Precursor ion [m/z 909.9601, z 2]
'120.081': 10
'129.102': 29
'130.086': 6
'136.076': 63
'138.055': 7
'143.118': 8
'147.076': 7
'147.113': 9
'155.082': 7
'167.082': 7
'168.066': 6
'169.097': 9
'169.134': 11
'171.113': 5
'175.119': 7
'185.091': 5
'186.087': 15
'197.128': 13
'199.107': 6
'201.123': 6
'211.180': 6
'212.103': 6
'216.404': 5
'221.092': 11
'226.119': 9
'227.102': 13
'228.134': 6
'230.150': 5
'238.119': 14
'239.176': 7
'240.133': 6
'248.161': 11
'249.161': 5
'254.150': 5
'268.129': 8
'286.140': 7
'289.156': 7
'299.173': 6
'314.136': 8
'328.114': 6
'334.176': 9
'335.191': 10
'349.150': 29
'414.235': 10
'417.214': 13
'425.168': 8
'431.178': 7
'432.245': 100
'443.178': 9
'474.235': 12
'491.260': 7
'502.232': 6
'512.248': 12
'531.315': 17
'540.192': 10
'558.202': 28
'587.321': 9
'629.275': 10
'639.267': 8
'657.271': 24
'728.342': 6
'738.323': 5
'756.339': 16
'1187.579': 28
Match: GLYGQLPESEDVVPSTK
Assignment confidence: high, 99%
Other candidates: none close
Mods: none
Molecular formula: C80H127N19O29
Theoretical neutral mass: 1817.9047 Da
Bonds covered: 8 of 16
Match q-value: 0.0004
Residues the ladder does not order: G1-L2, G4-L6, P7-V12
Assignments: 129.102: y1-H2O | 130.086: y1-NH3 | 136.076: Y immonium | 143.118: a2 | 147.113: y1 | 171.113: b2 | 230.150: y2-H2O | 248.161: y2 | 268.129: int PST-H2O | 286.140: int PST | 299.173: int GQL | 314.136: int PES | 334.176: b3 | 335.191: y3 | 349.150: int YGQ | 414.235: y4-H2O | 431.178: int SEDV | 432.245: y4 | 443.178: int PESE | 502.232: b5-NH3 | 531.315: y5 | 558.202: int PESED | 657.271: int PESEDV | 1187.579: y11

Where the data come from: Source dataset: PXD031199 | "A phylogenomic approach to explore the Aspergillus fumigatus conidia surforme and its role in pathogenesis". Sample conditions: material: conidial surface peptides (trypsin shaving); medium: potato dextrose agar. Proteolysis was carried out with trypsin. Measurements were performed with Q Exactive HF as the instrument.